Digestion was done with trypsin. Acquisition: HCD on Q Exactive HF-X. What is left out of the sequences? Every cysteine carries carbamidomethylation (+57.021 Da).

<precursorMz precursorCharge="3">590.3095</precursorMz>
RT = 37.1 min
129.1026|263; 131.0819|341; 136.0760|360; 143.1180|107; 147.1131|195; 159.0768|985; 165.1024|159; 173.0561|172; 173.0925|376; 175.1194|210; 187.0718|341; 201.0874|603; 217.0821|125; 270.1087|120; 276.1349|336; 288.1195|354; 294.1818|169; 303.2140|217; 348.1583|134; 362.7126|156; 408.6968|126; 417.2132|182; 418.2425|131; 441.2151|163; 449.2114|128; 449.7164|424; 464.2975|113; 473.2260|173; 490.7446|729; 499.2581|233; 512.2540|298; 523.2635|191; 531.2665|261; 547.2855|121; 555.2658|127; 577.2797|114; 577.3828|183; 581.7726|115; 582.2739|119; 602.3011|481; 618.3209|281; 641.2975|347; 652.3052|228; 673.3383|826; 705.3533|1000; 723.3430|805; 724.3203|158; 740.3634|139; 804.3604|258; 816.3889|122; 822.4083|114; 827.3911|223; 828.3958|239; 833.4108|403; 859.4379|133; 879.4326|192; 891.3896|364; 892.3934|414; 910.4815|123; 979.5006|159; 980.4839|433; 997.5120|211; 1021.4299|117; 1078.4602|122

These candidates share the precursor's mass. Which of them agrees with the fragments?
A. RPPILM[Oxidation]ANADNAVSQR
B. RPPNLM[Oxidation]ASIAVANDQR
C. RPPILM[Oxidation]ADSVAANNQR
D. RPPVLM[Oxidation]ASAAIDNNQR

C. How many b and y ions does each candidate match? 5 for A, 1 for B, 11 for C and 3 for D.

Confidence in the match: 99%
Annotation:
y6 673.3383
b9-NH3(2+) 490.7446
y5 602.3011
b9-NH3 980.4839
y4 531.2665
b9(2+) 499.2581
b9 997.5120
y1 175.1194
b5 577.3828
b9-H2O 979.5006
b6(2+) 362.7126
y8 859.4379
b8 910.4815
b4 464.2975
Looks chimeric with: TGESYEAM[Oxidation]FK/2 at m/z 589.76, with y1 147.1131, b2 159.0768, b3 288.1195, y2 294.1818, y3 441.2151, y4 512.2540, y5 641.2975, y6 804.3604, y7 891.3896